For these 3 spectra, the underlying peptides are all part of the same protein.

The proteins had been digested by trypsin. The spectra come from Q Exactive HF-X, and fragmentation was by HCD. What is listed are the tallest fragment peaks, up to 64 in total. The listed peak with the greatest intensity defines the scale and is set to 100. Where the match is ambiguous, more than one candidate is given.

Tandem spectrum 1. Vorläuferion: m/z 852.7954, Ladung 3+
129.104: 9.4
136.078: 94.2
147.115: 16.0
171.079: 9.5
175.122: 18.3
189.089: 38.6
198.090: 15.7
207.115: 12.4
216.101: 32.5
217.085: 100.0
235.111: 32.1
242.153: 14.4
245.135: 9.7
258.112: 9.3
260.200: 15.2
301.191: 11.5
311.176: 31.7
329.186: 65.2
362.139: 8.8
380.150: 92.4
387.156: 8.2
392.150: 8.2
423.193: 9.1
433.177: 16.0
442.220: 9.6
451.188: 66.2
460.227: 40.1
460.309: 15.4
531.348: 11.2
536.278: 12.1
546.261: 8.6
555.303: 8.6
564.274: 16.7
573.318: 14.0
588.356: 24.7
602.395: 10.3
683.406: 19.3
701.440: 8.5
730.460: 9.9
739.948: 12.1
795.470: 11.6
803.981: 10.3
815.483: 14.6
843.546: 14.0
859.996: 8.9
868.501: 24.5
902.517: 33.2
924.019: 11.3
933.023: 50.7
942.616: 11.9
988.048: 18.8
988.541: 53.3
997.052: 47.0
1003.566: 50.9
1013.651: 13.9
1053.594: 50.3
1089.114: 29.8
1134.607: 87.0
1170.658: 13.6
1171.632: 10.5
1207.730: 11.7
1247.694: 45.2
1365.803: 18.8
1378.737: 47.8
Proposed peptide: SEYALQEEQLGTGHAVLQAASLLK - 0.99
Peak labels:
217.085,b2
136.078,imm Y
380.150,b3
451.188,b4
329.186,LGTG internal
988.541,y19-NH3^2
933.023,y18^2
1053.594,y20^2
997.052,y19^2
189.089,a2
216.101,GTG internal
235.111,YA internal
1089.114,y21^2
868.501,y17^2
683.406,y14^2
1365.803,y14
988.048,y19-H2O^2
564.274,b5
147.115,y1
433.177,b4-H2O
198.090,GTG-H2O internal
260.200,y2
242.153,LQ internal
843.546,y8
1013.651,y10
1170.658,y22^2
207.115,YA-CO internal
739.948,y15^2
536.278,a5
942.616,y9
1207.730,y12
795.470,y16-NH3^2
924.019,y18-H2O^2
602.395,y6
803.981,y16^2
730.460,y7
129.104,y1-H2O
258.112,QE internal
423.193,a4
362.139,b3-H2O
546.261,b5-H2O
387.156,QEE internal

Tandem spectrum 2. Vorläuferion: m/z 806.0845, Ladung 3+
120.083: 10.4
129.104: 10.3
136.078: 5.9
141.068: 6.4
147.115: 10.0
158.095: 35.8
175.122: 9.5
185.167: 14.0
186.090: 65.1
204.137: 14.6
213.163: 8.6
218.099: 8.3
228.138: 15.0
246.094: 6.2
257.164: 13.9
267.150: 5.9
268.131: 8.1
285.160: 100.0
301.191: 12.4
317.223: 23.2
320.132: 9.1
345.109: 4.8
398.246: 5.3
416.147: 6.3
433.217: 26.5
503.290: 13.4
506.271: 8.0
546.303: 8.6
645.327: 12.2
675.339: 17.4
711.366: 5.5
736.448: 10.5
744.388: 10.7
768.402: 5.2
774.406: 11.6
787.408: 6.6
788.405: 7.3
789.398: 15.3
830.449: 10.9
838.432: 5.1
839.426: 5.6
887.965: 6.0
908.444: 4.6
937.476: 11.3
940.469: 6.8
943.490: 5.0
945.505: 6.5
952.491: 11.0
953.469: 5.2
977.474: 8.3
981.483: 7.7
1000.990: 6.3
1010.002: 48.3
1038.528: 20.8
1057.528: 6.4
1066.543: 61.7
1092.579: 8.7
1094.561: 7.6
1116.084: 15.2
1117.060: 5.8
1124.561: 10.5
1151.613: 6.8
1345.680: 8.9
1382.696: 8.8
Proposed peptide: NAVIDEDSKVGHLTYVGDADLGK - 0.99
Peak labels:
285.160,b3
186.090,b2
1066.543,y20^2
1010.002,y19^2
158.095,a2
317.223,y3
1038.528,y10
675.339,y7
1116.084,y21^2
204.137,y2
185.167,VI-CO internal
257.164,a3
503.290,y5
774.406,y8
937.476,y9
952.491,y18^2
830.449,y16^2
744.388,y21^3
129.104,y1-H2O
147.115,y1
213.163,VI internal
268.131,b3-NH3
1151.613,y11
1000.990,y19-H2O^2
887.965,y17^2
267.150,b3-H2O
136.078,imm Y
711.366,y20^3
398.246,b4
943.490,y18-H2O^2

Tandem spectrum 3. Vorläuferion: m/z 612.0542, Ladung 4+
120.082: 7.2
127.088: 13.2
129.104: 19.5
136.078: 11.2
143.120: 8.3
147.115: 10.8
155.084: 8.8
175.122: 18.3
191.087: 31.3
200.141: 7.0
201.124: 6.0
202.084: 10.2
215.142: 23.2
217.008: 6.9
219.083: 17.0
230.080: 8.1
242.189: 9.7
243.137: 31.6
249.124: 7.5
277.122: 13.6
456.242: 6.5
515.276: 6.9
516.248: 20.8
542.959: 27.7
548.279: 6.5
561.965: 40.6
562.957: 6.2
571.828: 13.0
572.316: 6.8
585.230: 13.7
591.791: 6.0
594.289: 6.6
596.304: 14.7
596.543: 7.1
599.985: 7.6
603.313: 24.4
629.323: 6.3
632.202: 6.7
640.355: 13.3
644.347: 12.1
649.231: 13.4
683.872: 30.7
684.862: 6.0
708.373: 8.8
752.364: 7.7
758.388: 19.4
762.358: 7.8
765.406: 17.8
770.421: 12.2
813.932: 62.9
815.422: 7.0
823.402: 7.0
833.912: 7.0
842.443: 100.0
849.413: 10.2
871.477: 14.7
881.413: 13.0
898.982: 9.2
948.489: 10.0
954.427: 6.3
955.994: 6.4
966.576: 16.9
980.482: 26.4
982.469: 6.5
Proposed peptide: M[Oxidation]ANDSNIGPYSHLRPNSTIGER - 0.99
Peak labels:
842.443,y15^2
813.932,y14^2
561.965,y15^3
191.087,a2
683.872,y12^2
542.959,y14^3
215.142,TI internal
758.388,y7-H2O
175.122,y1
765.406,y13^2
219.083,b2
585.230,b6-CH4SO
649.231,b6
640.355,y11^2
571.828,y10^2
644.347,y6-H2O
136.078,imm Y
202.084,SN internal
898.982,y16^2
155.084,b2-CH4SO
230.080,ND internal
515.276,y9^2
632.202,b6-NH3

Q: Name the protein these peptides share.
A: Bifunctional protein GlmU (glmU, A0AAW8R9D3, Carnobacterium divergens).

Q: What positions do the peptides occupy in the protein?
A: SEYALQEEQLGTGHAVLQAASLLK (68-91), MANDSNIGPYSHLRPNSTIGER (320-341), NAVIDEDSKVGHLTYVGDADLGK (352-374).

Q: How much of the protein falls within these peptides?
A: 69 of 455 residues, which is 15%.